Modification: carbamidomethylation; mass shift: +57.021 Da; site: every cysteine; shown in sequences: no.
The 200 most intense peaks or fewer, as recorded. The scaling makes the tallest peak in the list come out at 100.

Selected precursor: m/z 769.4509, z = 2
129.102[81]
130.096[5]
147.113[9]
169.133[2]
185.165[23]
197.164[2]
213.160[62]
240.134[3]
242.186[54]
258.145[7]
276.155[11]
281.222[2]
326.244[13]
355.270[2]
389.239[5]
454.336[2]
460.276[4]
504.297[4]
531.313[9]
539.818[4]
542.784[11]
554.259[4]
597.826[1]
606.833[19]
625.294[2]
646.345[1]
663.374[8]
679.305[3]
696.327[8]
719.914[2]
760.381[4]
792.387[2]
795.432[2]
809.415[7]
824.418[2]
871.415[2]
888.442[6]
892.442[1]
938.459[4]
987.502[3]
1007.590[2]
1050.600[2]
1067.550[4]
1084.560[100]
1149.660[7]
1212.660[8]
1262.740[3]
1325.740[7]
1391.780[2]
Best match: VILKPVQNDAAIEK
ID confidence: very strong
Modifications: none; Formula: C69H120N18O21; Precursor error: -0.2 ppm; Cleavages seen: 13 of 13; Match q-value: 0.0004; Measured neutral mass: 1536.887 Da; Order taken from the database: none
Fragment matches: 147.113 y1, 276.155 y2, 389.239 y3, 460.276 y4, 531.313 y5, 646.345 y6, 760.381 y7, 888.442 y8, 987.502 y9, 1084.560 y10, 542.784 y10++, 1212.660 y11, 606.833 y11++, 1325.740 y12, 663.374 y12++, 719.914 y13++, 213.160 b2, 326.244 b3, 454.336 b4, 1007.590 b9, 504.297 b9++, 539.818 b10++, 1149.660 b11, 1262.740 b12, 1391.780 b13, 129.102 y1-H2O, 258.145 y2-H2O, 871.415 y8-NH3, 597.826 y11-H2O++, 185.165 a2, 242.186 internal LK, 355.270 internal ILK, 554.259 internal PVQND, 625.294 internal PVQNDA

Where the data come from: The sample was obtained from Xenopus laevis. Digested with trypsin. Source instrument: Q Exactive.